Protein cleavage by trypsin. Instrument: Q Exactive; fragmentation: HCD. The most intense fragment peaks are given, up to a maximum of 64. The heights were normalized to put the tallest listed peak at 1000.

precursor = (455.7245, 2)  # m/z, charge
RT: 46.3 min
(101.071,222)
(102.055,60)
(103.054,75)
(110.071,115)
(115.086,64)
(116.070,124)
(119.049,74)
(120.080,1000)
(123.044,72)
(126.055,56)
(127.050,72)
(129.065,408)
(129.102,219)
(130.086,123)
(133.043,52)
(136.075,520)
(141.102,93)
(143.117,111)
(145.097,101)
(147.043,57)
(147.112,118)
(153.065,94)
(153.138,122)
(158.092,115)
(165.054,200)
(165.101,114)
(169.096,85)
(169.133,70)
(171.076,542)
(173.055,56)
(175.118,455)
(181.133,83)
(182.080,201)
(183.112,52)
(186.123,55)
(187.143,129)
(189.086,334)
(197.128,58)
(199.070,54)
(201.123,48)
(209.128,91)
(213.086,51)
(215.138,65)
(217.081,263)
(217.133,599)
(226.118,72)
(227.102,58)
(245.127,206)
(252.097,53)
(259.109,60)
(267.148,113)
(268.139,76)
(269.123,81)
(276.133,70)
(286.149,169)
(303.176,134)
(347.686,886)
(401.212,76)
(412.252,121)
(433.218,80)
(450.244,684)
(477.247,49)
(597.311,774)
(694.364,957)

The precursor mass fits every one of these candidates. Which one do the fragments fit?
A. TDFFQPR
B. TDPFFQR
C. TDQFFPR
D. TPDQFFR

B, which is TDPFFQR. Totals of matched b and y ions: 4 for A, 7 for B, 4 for C and 2 for D.

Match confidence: 0.99
What each peak is: 120.080 imm. F, 694.364 y5, 347.686 y5^2, 597.311 y4, 450.244 y3, 217.133 internal PF-CO, 175.118 y1, 189.086 a2, 217.081 b2, 101.071 imm. Q, 245.127 internal PF, 286.149 y2-NH3, 303.176 y2, 158.092 y1-NH3, 433.218 y3-NH3, 276.133 internal FQ, 199.070 b2-H2O, 213.086 internal DP